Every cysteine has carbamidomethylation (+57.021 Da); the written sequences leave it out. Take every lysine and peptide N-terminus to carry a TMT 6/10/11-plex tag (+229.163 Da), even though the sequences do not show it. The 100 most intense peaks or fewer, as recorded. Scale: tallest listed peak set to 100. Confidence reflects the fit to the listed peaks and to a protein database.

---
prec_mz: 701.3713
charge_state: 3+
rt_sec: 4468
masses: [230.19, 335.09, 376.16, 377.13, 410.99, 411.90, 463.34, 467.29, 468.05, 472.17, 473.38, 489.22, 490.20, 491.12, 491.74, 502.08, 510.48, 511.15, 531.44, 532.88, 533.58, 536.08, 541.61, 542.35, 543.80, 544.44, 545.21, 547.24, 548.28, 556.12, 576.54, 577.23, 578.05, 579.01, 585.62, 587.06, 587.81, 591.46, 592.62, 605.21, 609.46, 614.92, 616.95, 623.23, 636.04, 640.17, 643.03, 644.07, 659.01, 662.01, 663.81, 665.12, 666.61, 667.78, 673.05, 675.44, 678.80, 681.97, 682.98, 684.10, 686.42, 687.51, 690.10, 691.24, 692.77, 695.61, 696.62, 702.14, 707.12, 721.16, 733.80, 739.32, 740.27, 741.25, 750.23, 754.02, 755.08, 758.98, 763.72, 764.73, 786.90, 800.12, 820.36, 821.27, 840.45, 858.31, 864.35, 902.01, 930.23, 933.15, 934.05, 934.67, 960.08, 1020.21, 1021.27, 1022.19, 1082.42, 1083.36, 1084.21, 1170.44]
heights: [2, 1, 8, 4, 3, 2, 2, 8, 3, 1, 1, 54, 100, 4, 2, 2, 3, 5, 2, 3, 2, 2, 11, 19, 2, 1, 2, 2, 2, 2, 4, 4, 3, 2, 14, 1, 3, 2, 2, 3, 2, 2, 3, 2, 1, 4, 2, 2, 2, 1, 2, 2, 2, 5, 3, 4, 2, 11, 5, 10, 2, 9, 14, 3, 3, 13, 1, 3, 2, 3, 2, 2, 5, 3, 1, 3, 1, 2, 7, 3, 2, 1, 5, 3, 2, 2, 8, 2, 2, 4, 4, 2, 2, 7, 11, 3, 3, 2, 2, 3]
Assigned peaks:
376.16 y1 +K
577.23 y3 +NS
740.27 y4 +Y
1082.42 y7 +PNM
541.61 y7^2
585.62 y8^2 +S
721.16 b4
681.97 b10^2
695.61 precursor-18^3
Candidates, best first: {"NFTEVLSPNMYNSK": "99%"}
Modifications: only the fixed ones; Theoretical neutral mass: 2101.0920 Da; Precursor error: +0.0 ppm; Matched intensity: 14%; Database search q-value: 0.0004; Taxon: Mus musculus

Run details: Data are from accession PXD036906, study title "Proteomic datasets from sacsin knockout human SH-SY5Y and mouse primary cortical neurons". Organism(s): Mus musculus. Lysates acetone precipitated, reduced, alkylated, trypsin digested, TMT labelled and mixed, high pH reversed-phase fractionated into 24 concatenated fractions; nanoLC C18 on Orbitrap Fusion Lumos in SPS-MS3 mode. enzyme=trypsin. Fragmentation by CID. Fragment masses are of low resolution, good to about 0.5 m/z.